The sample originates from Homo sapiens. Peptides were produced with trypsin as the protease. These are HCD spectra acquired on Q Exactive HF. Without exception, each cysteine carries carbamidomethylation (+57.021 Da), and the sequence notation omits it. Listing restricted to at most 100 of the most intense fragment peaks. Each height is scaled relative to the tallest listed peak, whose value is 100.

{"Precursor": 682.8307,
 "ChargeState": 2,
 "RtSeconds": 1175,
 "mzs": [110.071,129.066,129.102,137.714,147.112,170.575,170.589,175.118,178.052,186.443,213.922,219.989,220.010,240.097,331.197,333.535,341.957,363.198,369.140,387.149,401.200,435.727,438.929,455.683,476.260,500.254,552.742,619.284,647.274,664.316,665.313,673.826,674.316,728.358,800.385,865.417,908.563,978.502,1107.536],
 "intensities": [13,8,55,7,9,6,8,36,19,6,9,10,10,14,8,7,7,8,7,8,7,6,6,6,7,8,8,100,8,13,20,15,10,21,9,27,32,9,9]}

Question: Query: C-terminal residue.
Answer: R, that is, arginine.

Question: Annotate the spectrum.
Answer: 619.28 b5-H2O; 175.12 y1; 865.42 b7; 728.36 y6; 673.83 prec-H2O²⁺; 240.10 b2-H2O; 110.07 imm. H; 674.32 prec-NH3²⁺; 1107.54 y9; 978.50 y8; 500.25 y4; 363.20 y3; 387.15 b3; 369.14 b3-H2O

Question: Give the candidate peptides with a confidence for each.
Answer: EQELHDIHSTR
Chance of being right: 0.99

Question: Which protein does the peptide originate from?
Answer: Neuronal membrane glycoprotein M6-a (GPM6A, P51674), residues 259 to 269.

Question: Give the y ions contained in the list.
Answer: y1, y3, y4, y6, y8 and y9.

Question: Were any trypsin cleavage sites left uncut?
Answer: No, none.